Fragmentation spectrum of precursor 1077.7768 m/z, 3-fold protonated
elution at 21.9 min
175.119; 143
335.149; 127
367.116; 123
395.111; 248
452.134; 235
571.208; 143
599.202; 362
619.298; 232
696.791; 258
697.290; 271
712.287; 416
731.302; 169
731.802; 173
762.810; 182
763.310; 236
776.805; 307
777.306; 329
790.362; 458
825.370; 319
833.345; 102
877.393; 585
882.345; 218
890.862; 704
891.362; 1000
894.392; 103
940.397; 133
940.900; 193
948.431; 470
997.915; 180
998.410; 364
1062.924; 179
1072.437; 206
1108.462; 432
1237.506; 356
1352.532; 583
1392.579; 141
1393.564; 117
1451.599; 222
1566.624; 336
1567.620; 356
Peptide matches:
  C[Carbamidomethyl]N[Ammonia-loss]HGFILSHNNDC[Carbamidomethyl]IDVDEC[Carbamidomethyl]ASGNGNLC[Carbamidomethyl]R	medium, 75%
Measured neutral mass: 3230.309 Da
Ions assigned:
175.12 → y1
335.15 → y2
367.12 → a3
395.11 → b3
452.13 → b4
571.21 → a5
599.20 → b5
619.30 → y5
696.79 → b12^2
697.29 → b12^2+i
712.29 → b6
776.81 → b13^2
777.31 → b13^2+i
790.36 → y7
825.37 → b7
833.35 → b14^2
877.39 → y8
882.35 → b15-NH3^2
890.86 → b15^2
891.36 → b15^2+i
894.39 → b8-H2O
940.40 → b16^2
940.90 → b16^2+i
948.43 → y9
997.92 → b17^2
998.41 → b17^2+i
1108.46 → y10
1237.51 → y11
1352.53 → y12
1392.58 → b12
1451.60 → y13
1566.62 → y14
1567.62 → y14+i

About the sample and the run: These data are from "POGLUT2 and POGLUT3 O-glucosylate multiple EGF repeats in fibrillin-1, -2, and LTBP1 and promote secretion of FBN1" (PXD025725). The sample was taken from Homo sapiens. The digest was prepared with trypsin. The fragmentation method was HCD, and the measurements were made on Q Exactive.